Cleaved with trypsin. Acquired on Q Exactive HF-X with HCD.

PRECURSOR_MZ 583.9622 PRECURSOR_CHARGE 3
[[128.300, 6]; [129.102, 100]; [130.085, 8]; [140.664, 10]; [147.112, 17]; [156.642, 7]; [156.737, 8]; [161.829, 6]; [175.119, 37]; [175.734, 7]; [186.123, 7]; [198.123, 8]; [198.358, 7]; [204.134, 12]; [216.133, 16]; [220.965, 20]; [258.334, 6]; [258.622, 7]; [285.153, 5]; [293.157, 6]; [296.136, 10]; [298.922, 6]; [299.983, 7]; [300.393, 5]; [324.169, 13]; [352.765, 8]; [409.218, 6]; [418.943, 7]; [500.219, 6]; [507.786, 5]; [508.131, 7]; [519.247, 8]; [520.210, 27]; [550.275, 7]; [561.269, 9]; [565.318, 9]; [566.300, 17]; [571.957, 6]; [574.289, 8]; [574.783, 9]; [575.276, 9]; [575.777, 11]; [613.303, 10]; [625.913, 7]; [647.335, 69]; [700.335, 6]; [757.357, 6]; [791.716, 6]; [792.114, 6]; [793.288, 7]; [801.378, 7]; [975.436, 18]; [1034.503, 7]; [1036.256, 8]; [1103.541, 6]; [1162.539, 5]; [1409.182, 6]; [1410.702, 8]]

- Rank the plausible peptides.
  GDRGNISTSSKPASTSGK [firm, 99%]

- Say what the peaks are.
  129.10  y1-H2O
647.34  y7
975.44  b10
147.11  y1
324.17  y7++
204.13  y2
613.30  b6
130.09  y1-NH3
801.38  b8
550.28  y6
186.12  y2-H2O
700.34  b7
500.22  b5
1103.54  b11
285.15  internal-GNI